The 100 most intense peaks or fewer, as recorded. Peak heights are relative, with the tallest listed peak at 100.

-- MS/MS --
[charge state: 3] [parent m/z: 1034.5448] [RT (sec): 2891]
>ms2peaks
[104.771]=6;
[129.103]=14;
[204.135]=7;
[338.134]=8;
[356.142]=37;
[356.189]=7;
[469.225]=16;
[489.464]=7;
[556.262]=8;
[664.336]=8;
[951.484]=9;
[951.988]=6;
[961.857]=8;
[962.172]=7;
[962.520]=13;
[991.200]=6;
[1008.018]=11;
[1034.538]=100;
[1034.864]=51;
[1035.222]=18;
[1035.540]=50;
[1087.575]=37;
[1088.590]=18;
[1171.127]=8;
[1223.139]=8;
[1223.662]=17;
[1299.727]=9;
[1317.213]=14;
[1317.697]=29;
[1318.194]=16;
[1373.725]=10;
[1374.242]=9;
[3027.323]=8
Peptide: MSHISTGGGASLEFLEGKVLPGVAVLMDTGK [fairly confident, 90%]
Mods: none
Elemental formula: C136H225N35O43S2
Monoisotopic mass: 3100.5937 Da
Error: +6.1 ppm
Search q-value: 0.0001
Protein match: Phosphoglycerate kinase (pgk, A0A1M6C497)
Location: 365-395
Precursor neutral mass: 3100.613 Da
Order not fixed by the main ion series: M1-S2, G7-K18, P21-V25, L26-T29, G30-K31
Ion assignments: [(204.135, "y2"), (664.336, "y6"), (1087.575, "y11"), (1299.727, "y13"), (1223.139, "y25++"), (1317.213, "y27++"), (1373.725, "y28++"), (961.857, "y29+++"), (356.142, "b3"), (469.225, "b4"), (556.262, "b5"), (951.484, "b19++"), (1008.018, "b20++"), (129.103, "y1-H2O"), (338.134, "b3-H2O"), (1034.538, "parent+++"), (951.988, "b19++ M+1"), (1034.864, "parent+++ M+1")]

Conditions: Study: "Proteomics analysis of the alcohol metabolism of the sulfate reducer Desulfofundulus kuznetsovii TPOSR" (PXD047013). Source organism: Desulfofundulus sp. TPOSR. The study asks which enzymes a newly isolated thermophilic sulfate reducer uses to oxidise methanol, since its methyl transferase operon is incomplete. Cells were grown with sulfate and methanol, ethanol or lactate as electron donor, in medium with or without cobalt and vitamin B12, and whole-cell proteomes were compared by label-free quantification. The sample: strain: TPOSR (DSM 110707); genome: GCF_011393055.1; material: cells; treatment: lactate (20 mM) as electron donor; time: mid-exponential phase. Cleavage enzyme: trypsin. The measurements used Orbitrap Exploris 480 as the mass spectrometer and HCD for fragmentation.